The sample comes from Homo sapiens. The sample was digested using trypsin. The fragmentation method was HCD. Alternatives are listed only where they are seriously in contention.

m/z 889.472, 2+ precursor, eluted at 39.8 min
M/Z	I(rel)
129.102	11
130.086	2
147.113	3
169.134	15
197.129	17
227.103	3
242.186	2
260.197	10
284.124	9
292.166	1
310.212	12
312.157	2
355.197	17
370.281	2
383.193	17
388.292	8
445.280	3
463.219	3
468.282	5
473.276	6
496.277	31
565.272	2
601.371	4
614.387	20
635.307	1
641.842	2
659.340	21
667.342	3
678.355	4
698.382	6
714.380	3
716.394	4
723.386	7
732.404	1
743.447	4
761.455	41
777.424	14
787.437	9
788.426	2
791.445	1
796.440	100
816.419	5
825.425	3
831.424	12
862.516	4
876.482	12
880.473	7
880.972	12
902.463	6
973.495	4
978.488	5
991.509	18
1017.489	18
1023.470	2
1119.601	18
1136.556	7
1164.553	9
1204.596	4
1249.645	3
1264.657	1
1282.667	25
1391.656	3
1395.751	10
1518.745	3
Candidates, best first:
1) ADPVLYKDDFPEKLK (99%)
Modified residues: none | Matched intensity: 87% | Bonds covered: 12 of 14 | From protein: Exostosin-2 (EXT2, Q93063) | Order not fixed by the main ion series: A1-D2, P11-E12
Peak identities:
y1: 147.113
y2: 260.197
y3: 388.292
y5: 614.387
y6: 761.455
y7: 876.482
y8: 991.509
y9: 1119.601
y10: 1282.667
y10(2+): 641.842
y11: 1395.751
y11(2+): 698.382
y13(2+): 796.440
b3: 284.124
b4: 383.193
b5: 496.277
b6: 659.340
b7: 787.437
b8: 902.463
b9: 1017.489
b10: 1164.553
b13: 1518.745
b14(2+): 816.419
y1-18: 129.102
y1-17: 130.086
y2-18: 242.186
y3-18: 370.281
y6-18: 743.447
y8-18: 973.495
y10-18: 1264.657
a4: 355.197
a5: 468.282
a10: 1136.556
precursor-18(2+): 880.473
internal PV-28: 169.134
internal PV: 197.129
internal PE: 227.103
internal YK: 292.166
internal PVL: 310.212
internal DPV: 312.157
internal PVLY: 473.276
internal PVLYK: 601.371
internal PVLYKD: 716.394
precursor-18(2+)+i: 880.972